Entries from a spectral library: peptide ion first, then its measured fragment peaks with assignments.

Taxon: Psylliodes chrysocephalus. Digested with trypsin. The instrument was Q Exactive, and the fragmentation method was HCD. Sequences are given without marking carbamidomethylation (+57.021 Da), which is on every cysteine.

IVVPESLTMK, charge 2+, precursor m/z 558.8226
84.045:4 E-18 immonium;84.081:4 K-17 immonium;86.097:72 L/I immonium;89.071:12
101.071:4;102.055:5 E immonium;110.072:4;120.081:12
129.102:12 y(1)-18;130.087:4 y(1)-17;136.076:7;141.102:5
142.123:3;143.118:5;147.113:15 y(1);159.092:4
166.050:3;169.134:6 int VP-28;171.113:5;173.128:10 int SL-28
175.119:5;183.077:15;183.149:9;185.165:64 a(2)
187.144:12 int LT-28;197.129:6 int VP;200.103:32;201.123:4 int SL
204.135:6;213.160:100 b(2);215.140:10 int LT;227.102:4 int PE
233.165:5;242.150:4;244.164:4;258.144:4
272.174:5;275.171:4;284.160:4;301.187:57
312.227:9 b(3);357.176:7;379.201:6 y(3);386.214:11
403.210:38 y(7)(2+);414.271:4;452.745:6 y(8)(2+);502.189:4
504.244:4;510.256:4;579.314:7 y(5);589.331:4
655.417:3;702.418:5;708.358:4 y(6);770.437:4
787.403:3 y(7)-18;805.413:55 y(7);816.383:5;874.446:9
902.534:7;904.480:21 y(8);917.506:7;1003.556:4 y(9)
Conf.: 99%